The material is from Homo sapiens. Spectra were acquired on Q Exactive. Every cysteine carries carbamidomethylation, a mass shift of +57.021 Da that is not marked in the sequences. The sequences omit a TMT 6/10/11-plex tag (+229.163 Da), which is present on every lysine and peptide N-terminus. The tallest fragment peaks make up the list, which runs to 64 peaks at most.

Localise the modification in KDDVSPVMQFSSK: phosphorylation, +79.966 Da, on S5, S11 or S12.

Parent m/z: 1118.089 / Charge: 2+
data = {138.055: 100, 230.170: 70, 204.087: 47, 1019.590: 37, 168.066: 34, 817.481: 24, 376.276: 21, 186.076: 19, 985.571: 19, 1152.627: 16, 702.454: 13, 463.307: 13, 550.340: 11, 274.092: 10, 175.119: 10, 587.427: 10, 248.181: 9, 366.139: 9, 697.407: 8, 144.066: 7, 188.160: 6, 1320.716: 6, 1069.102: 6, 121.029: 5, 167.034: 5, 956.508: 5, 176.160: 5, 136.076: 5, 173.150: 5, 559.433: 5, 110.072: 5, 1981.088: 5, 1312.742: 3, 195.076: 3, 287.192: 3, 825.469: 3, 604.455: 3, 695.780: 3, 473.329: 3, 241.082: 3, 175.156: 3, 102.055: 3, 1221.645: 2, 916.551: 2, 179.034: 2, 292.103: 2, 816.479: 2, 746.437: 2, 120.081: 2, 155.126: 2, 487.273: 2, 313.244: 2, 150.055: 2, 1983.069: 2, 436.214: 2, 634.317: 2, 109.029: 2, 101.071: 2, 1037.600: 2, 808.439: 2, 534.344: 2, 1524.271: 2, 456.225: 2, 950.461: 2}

When tested against y(3) at 550.340, y(4) at 697.407 and y(8) at 1152.627, the placement at S5 holds and the placement at S11 does not. y(2) at 463.307, y(3) at 550.340 and y(8) at 1152.627: consistent with S5, not with S12. The site of modification is S5; the peptide is KDDVS(+79.97)PVMQFSSK.

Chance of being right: 99%
Explained peaks: 101.071 [immonium Q], 120.081 [immonium F], 230.170 [whole tag], 376.276 [y(1)], 456.225 [internal-PVMQ], 463.307 [y(2)], 550.340 [y(3)], 559.433 [a(1)], 587.427 [b(1)], 697.407 [y(4)], 702.454 [b(2)], 808.439 [y(5)-NH3], 817.481 [b(3)], 825.469 [y(5)], 916.551 [b(4)], 956.508 [y(6)], 985.571 [b(5)-H3PO4], 1069.102 [precursor-H3PO4++], 1152.627 [y(8)], 1221.645 [y(9)-H3PO4], 1312.742 [b(8)-H3PO4], 1320.716 [y(10)-H3PO4]